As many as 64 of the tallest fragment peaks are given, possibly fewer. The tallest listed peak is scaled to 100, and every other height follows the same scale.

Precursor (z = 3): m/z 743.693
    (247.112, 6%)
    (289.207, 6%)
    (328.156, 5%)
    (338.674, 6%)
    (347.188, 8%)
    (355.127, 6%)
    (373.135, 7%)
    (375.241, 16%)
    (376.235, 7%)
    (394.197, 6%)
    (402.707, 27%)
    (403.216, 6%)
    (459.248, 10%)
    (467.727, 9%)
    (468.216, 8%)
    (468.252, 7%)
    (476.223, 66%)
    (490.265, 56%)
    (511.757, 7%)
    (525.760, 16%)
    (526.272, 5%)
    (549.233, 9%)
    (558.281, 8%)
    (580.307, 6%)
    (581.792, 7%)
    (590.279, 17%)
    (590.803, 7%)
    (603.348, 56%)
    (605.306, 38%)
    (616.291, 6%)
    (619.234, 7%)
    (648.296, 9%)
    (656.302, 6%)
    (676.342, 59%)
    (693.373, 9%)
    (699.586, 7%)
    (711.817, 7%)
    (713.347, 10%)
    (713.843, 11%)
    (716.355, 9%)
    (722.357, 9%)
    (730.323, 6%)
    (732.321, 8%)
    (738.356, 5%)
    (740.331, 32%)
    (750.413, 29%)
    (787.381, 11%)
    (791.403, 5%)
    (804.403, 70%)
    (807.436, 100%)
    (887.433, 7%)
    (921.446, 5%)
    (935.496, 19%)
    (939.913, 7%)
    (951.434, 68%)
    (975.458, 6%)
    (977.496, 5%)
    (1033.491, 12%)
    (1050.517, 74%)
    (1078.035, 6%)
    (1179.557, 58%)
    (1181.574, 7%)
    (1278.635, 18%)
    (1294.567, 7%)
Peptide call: [+27.9949]-LHDINAQMVEDQGFLDSLR
Chance of being right: 25%
Alternative assignments: n/a
Precursor neutral mass: 2228.057 Da
Fragment assignments: 807.436 -> y7, 1050.517 -> b9, 951.434 -> b8, 476.223 -> b8^2+, 1179.557 -> b10, 490.265 -> y4, 603.348 -> y5, 740.331 -> b13^2+, 750.413 -> y6, 935.496 -> y8, 1278.635 -> y11, 590.279 -> b10^2+, 525.760 -> b9^2+, 375.241 -> y3, 1033.491 -> b9-NH3, 459.248 -> y8-H2O^2+, 373.135 -> internal EDQ, 711.817 -> b12^2+, 468.252 -> y8^2+, 1294.567 -> b11, 355.127 -> internal EDQ-H2O

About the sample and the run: The sample originates from Homo sapiens. Sample details: material: cerebral cortex; clinical group: chronic traumatic encephalopathy; extract: sarkosyl-insoluble fraction. Digest: trypsin. Tandem mass spectra were obtained on timsTOF Pro.